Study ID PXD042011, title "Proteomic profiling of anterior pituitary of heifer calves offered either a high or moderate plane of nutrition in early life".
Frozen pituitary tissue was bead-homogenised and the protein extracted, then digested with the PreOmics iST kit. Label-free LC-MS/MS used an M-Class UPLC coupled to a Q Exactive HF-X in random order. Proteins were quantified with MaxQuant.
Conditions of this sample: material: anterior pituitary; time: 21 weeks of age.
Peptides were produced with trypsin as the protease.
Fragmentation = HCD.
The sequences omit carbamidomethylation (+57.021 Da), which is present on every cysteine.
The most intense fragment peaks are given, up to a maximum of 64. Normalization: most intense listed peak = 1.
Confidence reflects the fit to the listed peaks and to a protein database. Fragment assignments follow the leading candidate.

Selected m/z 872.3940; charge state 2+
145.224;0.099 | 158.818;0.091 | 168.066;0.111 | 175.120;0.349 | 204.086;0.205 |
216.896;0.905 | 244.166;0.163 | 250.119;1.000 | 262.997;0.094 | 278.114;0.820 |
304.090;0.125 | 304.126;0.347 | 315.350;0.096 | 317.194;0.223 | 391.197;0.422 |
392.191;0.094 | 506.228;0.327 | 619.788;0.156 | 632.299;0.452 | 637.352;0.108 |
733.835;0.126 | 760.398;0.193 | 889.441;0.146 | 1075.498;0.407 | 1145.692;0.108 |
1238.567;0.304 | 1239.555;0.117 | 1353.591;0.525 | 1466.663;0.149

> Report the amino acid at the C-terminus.
R = arginine.

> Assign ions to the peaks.
y1 +R = 175.120, y3 +AA = 317.194, y6 +GEE = 632.299, y7 +K = 760.398, y8 +E = 889.441, y10 +GE = 1075.498, y11 +Y = 1238.567, y11++ = 619.788, y12 +D = 1353.591, y13 +L = 1466.663, y13++ = 733.835, b2 +NY = 278.114, b3 +L = 391.197, b4 +D = 506.228, a2 = 250.119

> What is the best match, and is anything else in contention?
* NYLDYGEEKGEEAAR (99%)

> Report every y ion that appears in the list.
y1, y3, y6, y7, y8, y10, y11, y12 and y13.

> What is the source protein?
Secretogranin-1 (CHGB, P23389), residues 437 to 451.

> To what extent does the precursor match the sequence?
Since the calculated m/z is 872.3947, the error works out to -0.8 ppm.